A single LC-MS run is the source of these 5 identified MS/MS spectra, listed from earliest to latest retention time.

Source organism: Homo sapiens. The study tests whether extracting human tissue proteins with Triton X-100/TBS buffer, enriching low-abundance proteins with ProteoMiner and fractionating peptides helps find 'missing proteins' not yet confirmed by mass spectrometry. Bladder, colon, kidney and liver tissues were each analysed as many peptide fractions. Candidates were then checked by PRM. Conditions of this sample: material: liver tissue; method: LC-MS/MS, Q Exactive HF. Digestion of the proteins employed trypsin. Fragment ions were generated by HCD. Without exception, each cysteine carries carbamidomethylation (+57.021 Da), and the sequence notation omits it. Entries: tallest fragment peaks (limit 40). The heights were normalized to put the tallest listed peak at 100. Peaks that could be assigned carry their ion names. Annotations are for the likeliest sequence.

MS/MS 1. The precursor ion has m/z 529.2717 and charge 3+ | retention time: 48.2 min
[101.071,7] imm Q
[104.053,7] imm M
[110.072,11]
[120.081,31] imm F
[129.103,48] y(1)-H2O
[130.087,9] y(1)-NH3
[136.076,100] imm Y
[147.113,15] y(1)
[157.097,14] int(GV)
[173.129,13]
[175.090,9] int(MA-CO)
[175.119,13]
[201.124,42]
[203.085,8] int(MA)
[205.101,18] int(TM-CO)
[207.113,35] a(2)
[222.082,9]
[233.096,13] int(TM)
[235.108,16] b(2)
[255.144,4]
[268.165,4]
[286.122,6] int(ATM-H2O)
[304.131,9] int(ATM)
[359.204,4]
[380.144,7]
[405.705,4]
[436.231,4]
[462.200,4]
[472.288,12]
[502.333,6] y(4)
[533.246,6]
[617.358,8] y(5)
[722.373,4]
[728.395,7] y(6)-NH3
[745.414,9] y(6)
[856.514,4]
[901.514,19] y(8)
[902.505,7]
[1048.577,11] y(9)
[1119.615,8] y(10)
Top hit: YATMAFGVQDNLKK
Certainty: firm
Formula: C71H112N18O21S
Precursor error: -2.4 ppm
Source protein: Fucose-1-phosphate guanylyltransferase (FPGT, O14772)
Residues: 479-492
Species: Homo sapiens

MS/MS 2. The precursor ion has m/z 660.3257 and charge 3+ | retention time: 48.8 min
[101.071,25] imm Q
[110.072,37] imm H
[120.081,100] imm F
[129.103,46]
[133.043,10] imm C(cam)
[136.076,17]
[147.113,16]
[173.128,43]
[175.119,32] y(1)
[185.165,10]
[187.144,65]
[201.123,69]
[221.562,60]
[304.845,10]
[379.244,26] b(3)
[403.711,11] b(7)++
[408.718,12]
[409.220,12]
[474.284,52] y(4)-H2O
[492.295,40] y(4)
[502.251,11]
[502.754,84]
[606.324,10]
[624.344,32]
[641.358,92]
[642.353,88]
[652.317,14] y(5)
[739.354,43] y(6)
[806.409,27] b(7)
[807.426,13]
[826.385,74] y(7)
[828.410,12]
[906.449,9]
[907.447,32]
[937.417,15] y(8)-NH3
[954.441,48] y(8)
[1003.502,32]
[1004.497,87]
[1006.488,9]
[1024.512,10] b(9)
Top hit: KLHPTDNFAQSSCFGLR isolated at M+1
Certainty: good
Formula: C86H132N26O26S
Source protein: Phenazine biosynthesis-like domain-containing protein (PBLD, P30039)
Residues: 52-68
Species: Homo sapiens

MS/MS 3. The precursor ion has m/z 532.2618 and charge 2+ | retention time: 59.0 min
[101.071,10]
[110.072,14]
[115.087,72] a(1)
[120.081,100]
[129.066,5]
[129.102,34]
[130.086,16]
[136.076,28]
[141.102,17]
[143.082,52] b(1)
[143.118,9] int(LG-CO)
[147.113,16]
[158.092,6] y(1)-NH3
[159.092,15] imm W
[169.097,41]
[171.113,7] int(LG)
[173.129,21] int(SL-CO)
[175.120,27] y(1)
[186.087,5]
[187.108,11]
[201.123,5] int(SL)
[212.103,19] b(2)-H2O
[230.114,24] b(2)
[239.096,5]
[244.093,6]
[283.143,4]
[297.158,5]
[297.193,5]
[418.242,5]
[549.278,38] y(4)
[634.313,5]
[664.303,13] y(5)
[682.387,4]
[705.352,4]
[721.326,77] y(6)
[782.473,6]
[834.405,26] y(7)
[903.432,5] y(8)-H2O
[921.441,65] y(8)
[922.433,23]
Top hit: (carb)-VSLGDTWSR
Certainty: firm
Formula: C45H70N14O16
Precursor error: -0.4 ppm
Source protein: Peroxisomal acyl-coenzyme A oxidase 2 (ACOX2, Q99424)
Residues: 8-16
Species: Homo sapiens

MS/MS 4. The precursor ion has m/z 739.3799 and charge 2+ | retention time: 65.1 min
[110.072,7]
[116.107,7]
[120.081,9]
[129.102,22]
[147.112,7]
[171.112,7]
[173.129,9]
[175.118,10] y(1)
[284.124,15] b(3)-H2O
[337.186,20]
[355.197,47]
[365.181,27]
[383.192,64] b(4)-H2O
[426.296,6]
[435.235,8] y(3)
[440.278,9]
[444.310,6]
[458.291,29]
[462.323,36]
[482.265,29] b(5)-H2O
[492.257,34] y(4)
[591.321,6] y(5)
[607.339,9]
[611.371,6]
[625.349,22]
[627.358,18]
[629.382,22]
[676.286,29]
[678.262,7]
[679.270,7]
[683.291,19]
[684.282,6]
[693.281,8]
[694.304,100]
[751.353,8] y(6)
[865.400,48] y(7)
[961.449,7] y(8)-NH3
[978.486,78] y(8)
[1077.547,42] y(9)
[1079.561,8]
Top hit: Q(deam)ATVVLNCVGPYR
Certainty: firm
Formula: C64H104N18O20S
Precursor error: +3.9 ppm
Source protein: Saccharopine dehydrogenase-like oxidoreductase (SCCPDH, Q8NBX0)
Residues: 91-103
Species: Homo sapiens

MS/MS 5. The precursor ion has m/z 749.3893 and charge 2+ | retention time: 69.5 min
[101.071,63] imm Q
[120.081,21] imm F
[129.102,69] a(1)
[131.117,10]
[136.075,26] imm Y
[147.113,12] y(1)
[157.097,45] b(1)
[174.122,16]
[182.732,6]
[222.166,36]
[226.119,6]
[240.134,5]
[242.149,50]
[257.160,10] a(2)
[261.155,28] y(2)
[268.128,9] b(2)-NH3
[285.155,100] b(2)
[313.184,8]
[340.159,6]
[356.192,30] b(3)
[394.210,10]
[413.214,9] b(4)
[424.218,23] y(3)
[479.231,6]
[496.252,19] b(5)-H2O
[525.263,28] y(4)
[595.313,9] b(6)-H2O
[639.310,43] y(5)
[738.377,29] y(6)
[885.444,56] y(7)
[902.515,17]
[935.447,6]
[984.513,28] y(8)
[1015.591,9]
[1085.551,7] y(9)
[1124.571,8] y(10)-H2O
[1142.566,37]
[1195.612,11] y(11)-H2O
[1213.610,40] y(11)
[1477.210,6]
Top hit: (carb)-LQAGTVFVNTYNK
Certainty: firm
Formula: C67H104N18O21
Precursor error: +1.1 ppm
Source protein: Cytosolic 10-formyltetrahydrofolate dehydrogenase (ALDH1L1, O75891)
Residues: 853-865
Species: Homo sapiens